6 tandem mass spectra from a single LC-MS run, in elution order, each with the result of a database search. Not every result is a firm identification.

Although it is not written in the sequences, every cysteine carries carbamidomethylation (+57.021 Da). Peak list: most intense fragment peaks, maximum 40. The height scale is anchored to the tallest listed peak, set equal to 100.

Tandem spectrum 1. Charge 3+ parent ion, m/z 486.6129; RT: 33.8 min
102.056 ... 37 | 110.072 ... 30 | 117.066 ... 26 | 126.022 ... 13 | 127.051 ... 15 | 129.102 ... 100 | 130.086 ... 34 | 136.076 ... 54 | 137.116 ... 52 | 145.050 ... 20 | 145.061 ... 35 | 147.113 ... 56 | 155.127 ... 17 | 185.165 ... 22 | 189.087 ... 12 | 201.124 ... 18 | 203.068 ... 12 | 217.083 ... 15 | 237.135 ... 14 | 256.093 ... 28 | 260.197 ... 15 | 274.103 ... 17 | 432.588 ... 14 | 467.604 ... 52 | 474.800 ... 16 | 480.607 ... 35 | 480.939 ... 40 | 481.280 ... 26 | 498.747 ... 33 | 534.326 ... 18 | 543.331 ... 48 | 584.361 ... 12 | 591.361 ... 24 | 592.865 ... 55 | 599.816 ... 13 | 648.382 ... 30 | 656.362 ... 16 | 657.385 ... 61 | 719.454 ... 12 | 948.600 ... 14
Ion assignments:
  147.113 y1 +K
  260.197 y2 +I
  591.361 y5 +TVM
  719.454 y6 +K
  948.600 y8 +TK
  474.800 y8++
  543.331 y9++ +H
  592.865 y10++ +V
  657.385 y11++ +E
  467.604 y12+++ +S
  145.061 b2 +GS
  274.103 b3 +E
  599.816 b11++
  656.362 b12++ +I
  129.102 y1-H2O
  130.086 y1-NH3
  534.326 y9-H2O++
  584.361 y10-NH3++
  648.382 y11-H2O++
  127.051 b2-H2O
  256.093 b3-H2O
  117.066 a2
  480.607 precursor-H2O+++
  480.939 precursor-NH3+++
  189.087 int. SE-CO
  201.124 int. TV
  217.083 int. SE
  237.135 int. VH
  102.056 imm(E)
  110.072 imm(H)
Best match: GSEVHTKKTVMIK - firm, 99%

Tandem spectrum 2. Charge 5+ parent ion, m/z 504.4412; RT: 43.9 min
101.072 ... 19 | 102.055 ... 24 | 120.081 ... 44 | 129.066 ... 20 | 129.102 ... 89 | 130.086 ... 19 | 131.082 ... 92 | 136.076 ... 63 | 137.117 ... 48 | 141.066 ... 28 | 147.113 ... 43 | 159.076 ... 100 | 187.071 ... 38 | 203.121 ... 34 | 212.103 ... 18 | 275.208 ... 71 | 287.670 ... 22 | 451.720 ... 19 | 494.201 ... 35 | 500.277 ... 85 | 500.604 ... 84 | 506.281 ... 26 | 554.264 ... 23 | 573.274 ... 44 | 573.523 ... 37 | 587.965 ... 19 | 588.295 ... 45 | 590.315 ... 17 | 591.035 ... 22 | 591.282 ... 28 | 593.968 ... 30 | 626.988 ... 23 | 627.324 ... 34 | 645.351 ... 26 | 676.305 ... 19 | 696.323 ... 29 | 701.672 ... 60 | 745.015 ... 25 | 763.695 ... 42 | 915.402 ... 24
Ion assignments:
  147.113 y1 +K
  275.208 y2 +K
  701.672 y18+++
  763.695 y20+++ +GE
  159.076 b2 +AS
  129.102 y1-H2O
  130.086 y1-NH3
  141.066 b2-H2O
  212.103 b3-H2O
  131.082 a2
  101.072 imm(Q)
  102.055 imm(E)
  120.081 imm(F)
Best match: ASAGEGDQAHREQGKEQAMFDKK - tentative, 60%

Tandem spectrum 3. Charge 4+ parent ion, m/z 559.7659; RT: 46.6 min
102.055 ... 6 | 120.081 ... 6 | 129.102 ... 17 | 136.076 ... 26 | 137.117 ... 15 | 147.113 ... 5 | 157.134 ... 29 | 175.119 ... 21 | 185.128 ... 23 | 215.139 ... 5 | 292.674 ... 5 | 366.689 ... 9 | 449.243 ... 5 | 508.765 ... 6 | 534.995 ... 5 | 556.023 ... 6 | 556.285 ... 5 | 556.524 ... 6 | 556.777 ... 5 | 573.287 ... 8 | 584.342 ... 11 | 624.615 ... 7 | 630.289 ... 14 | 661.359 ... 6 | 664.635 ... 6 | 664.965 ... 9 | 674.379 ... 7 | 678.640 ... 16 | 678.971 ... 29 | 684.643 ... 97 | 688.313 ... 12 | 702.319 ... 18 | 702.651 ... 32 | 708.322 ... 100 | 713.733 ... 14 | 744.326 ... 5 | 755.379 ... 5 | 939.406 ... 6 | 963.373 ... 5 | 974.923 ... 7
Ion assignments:
  175.119 y1 +R
  508.765 y8++
  573.287 y9++ +E
  688.313 y11++ +DD
  630.289 y15+++
  684.643 y16+++ +Y
  708.322 y17+++ +A
  185.128 b2 +IA
  157.134 a2
  102.055 imm(E)
  136.076 imm(Y)
Best match: IAYQRNDDDEEEAARERR - good, 90%

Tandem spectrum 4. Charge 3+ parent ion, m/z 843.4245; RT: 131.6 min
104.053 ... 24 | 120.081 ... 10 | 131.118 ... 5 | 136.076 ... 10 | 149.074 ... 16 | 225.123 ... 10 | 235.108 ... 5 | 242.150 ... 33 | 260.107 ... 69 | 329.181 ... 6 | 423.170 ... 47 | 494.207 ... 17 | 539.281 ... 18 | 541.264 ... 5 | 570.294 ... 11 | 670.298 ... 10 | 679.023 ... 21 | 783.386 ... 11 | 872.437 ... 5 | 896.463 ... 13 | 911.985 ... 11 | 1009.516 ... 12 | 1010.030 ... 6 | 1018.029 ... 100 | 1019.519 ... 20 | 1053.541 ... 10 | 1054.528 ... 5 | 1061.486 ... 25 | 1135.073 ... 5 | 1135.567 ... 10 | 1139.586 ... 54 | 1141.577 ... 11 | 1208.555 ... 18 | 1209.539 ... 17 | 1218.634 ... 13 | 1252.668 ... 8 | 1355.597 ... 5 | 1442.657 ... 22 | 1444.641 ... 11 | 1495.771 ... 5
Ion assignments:
  1139.586 y10
  570.294 y10++
  1252.668 y11 +L
  911.985 y16++
  1018.029 y18++ +PN[Deamidated]
  1053.541 y19++ +A
  1135.073 y20++ +Y
  260.107 b2 +MQ
  423.170 b3 +Y
  494.207 b4 +A
  896.463 y8-H2O
  1009.516 y18-NH3++
  235.108 int. YA
  329.181 int. TQV
  541.264 int. PN[Deamidated]TQV
  104.053 imm(M)
  120.081 imm(F)
  136.076 imm(Y)
  1135.567 y20++ iso1
Best match: MQYAPN[Deamidated]TQVEILPQGHESPIFK - good, 85%; MQYAPNTQ[Deamidated]VEILPQGHESPIFK - speculative, 5%
Too few site-determining ions to place the modification firmly.

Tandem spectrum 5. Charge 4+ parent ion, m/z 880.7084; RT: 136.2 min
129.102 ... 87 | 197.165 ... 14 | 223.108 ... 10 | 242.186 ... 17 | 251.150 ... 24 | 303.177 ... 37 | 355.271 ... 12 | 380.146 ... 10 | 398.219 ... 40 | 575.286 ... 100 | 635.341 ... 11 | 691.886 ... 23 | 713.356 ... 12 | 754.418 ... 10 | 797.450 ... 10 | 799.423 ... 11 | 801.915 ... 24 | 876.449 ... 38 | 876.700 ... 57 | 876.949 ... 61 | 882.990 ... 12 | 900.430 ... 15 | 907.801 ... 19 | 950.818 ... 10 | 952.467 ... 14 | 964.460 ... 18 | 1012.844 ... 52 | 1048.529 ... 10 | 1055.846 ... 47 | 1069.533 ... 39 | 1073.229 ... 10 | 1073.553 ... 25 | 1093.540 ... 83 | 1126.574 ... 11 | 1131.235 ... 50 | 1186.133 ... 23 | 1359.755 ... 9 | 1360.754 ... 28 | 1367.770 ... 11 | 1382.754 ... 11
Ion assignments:
  303.177 y2 +QR
  575.286 y9++
  900.430 y15++
  964.460 y16++ +Q
  1069.533 y18++ +PI
  713.356 y18+++
  907.801 y23+++
  950.818 y24+++ +E
  1012.844 y26+++ +GE
  1055.846 y27+++ +E
  1093.540 y28+++ +L
  1131.235 y29+++ +L
  242.186 b2 +KL
  355.271 b3 +L
  799.423 b7
  635.341 b11++
  1382.754 b12 +L
  691.886 b12++
  1186.133 b21++
  1073.229 b28+++
  876.449 precursor-NH3++++
  876.700 precursor-NH3++++ iso1
  876.949 precursor-NH3++++ iso2
Best match: KLLEGEESRINLPIQTYSALN[Deamidated]FRETSPEQR - good, 90%

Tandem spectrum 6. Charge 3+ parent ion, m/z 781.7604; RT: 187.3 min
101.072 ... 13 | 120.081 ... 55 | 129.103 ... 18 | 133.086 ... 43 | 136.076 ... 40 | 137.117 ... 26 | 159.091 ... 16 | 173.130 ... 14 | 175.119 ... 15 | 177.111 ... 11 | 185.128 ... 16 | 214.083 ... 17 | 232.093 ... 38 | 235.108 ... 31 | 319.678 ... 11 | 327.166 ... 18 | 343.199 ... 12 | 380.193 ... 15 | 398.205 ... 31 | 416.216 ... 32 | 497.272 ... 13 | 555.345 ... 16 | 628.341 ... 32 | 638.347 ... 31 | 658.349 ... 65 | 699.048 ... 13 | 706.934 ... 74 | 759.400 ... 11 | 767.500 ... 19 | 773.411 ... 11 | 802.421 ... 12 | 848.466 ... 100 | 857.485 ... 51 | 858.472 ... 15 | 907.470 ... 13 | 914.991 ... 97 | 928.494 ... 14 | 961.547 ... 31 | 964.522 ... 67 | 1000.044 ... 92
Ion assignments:
  175.119 y1 +R
  848.466 y8
  961.547 y9 +I
  706.934 y13++
  857.485 y16++ +N[Deamidated]AD
  914.991 y17++ +D
  964.522 y18++ +V
  1000.044 y19++ +A
  232.093 b3 +SGS
  416.216 b5 +LA
  214.083 b3-H2O
  327.166 b4-H2O
  398.205 b5-H2O
  497.272 b6-H2O
  185.128 int. LA
  343.199 int. ASLA
  120.081 imm(F)
Best match: SGSLAVDN[Deamidated]ADPILKIPFASLASR - good, 90%

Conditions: Species of origin: Homo sapiens. Recorded for this sample: material: prostate tissue, FFPE radical prostatectomy; extract: whole cell protein extract, FASP digest; method: super-SILAC spike-in, SAX fractionation, Q Exactive. The peptides come from proteins digested with trypsin. Note that fragmentation was by HCD.